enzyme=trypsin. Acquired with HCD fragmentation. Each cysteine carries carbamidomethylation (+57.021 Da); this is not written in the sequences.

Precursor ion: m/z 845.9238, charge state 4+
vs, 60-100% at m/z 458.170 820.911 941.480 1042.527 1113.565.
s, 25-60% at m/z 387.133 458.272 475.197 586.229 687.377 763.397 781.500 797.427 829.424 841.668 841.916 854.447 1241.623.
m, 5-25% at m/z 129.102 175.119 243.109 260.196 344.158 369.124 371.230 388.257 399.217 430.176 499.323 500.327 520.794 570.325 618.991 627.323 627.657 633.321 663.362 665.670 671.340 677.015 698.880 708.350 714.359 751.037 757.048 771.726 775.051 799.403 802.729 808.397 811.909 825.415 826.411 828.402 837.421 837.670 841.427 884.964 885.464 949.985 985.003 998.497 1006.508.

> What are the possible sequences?
#1 (carb)-GPPRPRPAPAVGEAEDKENQQATSGPNQPSVR, 0.99

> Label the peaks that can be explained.
| m/z | ion |
|---|---|
| 175.119 | y1 |
| 243.109 | internal NQ |
| 399.217 | y7^2 |
| 458.272 | y4 |
| 520.794 | b10^2 |
| 570.325 | b11^2 |
| 633.321 | b18^3 |
| 663.362 | b13^2 |
| 671.340 | b19^3 |
| 698.880 | b14^2 |
| 763.397 | b15^2 |
| 797.427 | y7 |
| 811.909 | b16-H2O^2 |
| 820.911 | b16^2 |
| 837.421 | y8-NH3 |
| 841.427 | precursor-H2O^4 |
| 841.668 | precursor-NH3^4 |
| 841.916 | precursor-NH3^4+i |
| 854.447 | y8 |
| 884.964 | b17^2 |
| 885.464 | b17^2+i |
| 941.480 | y9 |
| 1006.508 | b19^2 |
| 1042.527 | y10 |
| 1113.565 | y11 |
| 1241.623 | y12 |